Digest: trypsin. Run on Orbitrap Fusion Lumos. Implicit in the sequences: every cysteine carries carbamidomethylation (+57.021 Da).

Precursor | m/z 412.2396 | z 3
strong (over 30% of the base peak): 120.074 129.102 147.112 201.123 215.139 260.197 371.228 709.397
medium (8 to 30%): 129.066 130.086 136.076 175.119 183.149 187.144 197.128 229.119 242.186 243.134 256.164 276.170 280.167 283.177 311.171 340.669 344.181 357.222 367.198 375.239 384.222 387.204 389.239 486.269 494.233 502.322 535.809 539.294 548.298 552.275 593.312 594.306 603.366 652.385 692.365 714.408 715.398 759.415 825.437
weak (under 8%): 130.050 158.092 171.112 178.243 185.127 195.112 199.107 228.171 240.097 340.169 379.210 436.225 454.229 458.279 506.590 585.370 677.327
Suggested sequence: FKVEQTLELK
Estimated probability: 99%
Modifications: none
Chemical formula: C57H95N13O17
Precursor mass error: +0.1 ppm
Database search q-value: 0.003
Measured neutral mass: 1233.697 Da
Stretches of unproven order: F1-K2, E4-Q5
Fragment matches:
147.112 y1
260.197 y2
389.239 y3
502.322 y4
603.366 y5
276.170 b2
375.239 b3
367.198 b6^2+
129.102 y1-H2O
130.086 y1-NH3
242.186 y2-H2O
371.228 y3-H2O
714.408 y6-NH3
535.809 y9-NH3^2+
486.269 b4-H2O
344.181 internal-TLE